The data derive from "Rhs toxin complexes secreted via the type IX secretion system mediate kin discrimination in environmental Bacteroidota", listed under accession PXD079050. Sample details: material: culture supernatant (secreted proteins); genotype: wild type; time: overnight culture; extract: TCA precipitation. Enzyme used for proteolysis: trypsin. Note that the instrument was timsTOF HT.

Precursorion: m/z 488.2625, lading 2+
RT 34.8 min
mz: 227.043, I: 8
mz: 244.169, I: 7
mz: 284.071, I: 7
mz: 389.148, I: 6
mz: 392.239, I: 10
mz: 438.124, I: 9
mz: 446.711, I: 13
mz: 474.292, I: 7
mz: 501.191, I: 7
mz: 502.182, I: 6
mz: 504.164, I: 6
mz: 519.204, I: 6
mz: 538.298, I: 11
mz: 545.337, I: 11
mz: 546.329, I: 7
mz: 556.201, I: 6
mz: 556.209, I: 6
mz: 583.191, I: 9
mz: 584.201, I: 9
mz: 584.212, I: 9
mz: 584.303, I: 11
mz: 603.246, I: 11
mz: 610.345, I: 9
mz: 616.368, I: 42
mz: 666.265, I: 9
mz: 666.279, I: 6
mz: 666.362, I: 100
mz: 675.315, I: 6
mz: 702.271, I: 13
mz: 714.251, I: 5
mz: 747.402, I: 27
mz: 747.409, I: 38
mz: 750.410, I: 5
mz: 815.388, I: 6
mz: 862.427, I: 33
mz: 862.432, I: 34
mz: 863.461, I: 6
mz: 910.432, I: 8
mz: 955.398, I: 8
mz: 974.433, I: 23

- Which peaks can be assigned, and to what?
  474.292 y4+, 545.337 y5+, 616.368 y6+, 747.409 y7+, 862.432 y8+, 389.148 internal-DMAA

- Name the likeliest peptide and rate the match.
    LDMAADVIK: very strong

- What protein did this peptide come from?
  OmpA family protein (D1631_16055, A0A3M7TKZ9), residues 395 to 403; the same sequence is also encoded elsewhere (other genes: 1).

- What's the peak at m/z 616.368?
  At m/z 616.368 the ion is y6+, which denotes the last 6 residues (AADVIK), charge 1+.